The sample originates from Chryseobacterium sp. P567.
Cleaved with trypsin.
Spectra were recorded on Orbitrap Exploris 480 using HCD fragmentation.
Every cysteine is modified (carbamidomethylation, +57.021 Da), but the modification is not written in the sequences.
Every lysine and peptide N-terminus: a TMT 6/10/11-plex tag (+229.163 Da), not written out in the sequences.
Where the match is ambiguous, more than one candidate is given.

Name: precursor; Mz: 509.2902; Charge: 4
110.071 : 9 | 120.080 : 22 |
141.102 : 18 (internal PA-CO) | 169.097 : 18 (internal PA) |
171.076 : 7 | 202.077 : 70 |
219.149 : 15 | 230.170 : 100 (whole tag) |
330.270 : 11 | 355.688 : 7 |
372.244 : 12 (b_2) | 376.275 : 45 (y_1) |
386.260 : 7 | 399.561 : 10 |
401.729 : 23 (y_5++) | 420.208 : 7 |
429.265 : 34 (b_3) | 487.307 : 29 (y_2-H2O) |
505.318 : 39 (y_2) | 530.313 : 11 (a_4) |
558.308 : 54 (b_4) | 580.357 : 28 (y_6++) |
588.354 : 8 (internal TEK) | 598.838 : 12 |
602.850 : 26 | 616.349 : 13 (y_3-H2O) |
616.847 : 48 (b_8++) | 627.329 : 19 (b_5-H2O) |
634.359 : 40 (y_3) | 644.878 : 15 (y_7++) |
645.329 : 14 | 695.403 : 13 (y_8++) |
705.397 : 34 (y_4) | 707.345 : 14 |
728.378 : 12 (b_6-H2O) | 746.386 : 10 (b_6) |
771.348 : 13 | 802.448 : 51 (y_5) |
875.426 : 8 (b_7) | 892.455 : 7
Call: AAGQ(+0.98)STEKPAEQ(+0.98)K (99%)
Modified residues: deamidation on Q4 and deamidation on Q12; Theoretical neutral mass: 2033.1249 Da; Share of listed intensity explained: 73%; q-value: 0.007; Protein match: Dihydrolipoamide acetyltransferase component of pyruvate dehydrogenase complex (EU348_21620, A0A411DTF4); Position in protein: 211-223; Precursor neutral mass: 2033.132 Da; Stretches of unproven order: A1-A2